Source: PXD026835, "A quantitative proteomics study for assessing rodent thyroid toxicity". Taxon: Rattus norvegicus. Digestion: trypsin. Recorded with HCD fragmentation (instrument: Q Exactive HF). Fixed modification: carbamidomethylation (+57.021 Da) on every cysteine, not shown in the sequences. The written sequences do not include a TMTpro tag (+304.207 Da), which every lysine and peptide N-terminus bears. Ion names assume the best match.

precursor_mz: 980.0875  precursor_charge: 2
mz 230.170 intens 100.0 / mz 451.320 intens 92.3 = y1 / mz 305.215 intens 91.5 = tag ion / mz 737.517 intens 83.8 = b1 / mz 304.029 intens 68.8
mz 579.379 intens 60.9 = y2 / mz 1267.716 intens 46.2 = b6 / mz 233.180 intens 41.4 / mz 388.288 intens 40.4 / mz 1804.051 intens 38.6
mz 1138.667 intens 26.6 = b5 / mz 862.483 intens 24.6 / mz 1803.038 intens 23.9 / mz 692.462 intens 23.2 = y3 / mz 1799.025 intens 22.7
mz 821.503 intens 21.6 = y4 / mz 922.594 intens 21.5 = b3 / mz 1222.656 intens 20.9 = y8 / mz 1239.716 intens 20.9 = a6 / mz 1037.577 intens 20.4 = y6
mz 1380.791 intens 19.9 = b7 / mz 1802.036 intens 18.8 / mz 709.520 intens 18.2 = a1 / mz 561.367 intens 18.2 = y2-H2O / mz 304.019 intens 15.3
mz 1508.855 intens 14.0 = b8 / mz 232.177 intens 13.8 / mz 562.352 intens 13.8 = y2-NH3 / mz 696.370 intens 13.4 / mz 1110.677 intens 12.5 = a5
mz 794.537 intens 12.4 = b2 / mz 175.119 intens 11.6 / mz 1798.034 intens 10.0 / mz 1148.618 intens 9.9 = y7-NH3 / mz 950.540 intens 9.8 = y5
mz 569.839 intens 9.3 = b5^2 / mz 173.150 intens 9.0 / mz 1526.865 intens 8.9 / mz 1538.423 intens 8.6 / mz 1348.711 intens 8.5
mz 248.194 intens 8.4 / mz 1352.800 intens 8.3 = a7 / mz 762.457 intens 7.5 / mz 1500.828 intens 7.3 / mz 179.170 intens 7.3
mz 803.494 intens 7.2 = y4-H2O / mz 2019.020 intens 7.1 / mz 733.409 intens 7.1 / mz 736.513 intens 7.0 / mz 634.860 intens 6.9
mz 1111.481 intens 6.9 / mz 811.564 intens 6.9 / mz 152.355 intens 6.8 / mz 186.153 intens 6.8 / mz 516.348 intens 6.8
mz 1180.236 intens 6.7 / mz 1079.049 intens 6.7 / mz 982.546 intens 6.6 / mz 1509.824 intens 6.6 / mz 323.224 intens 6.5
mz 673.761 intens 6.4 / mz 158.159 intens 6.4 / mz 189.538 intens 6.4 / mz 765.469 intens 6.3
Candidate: KGQSEEIQK
Estimated confidence: confident
PTMs: only the fixed ones; Theoretical neutral mass: 1958.1618 Da; Precursor mass error: -0.7 ppm; Matched intensity: 52%; Bonds covered: 8 of 8; Protein's organism: Rattus norvegicus